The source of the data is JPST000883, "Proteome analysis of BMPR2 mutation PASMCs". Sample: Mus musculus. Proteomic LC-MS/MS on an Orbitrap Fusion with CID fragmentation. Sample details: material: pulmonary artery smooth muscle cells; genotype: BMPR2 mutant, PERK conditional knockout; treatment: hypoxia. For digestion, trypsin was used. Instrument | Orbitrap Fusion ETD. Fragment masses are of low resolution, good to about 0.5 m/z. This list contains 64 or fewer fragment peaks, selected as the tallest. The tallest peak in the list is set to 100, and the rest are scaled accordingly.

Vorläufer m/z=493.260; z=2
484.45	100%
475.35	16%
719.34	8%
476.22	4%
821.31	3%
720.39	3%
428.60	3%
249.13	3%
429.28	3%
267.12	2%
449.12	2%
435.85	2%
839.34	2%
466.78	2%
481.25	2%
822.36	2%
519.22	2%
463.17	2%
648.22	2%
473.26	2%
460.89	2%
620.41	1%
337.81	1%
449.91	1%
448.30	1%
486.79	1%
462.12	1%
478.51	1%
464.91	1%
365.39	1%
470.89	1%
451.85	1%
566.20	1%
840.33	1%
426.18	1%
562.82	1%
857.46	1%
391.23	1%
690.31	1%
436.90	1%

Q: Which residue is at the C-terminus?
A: K = lysine.

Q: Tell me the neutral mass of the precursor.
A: The calculation (m/z − 1.00728) × 2 returns 984.505 Da.

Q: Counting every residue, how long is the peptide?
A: The peptide is 8 residues long.

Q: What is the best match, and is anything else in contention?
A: EHAEKLMK
How sure: near certain, 99%
Other candidates: nothing close

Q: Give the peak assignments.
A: 249.13 [b2-H2O], 267.12 [b2], 428.60 [y7^2], 449.12 [b4-H2O], 484.45 [precursor-H2O^2], 719.34 [y6], 720.39 [y6 M+1], 821.31 [b7-H2O]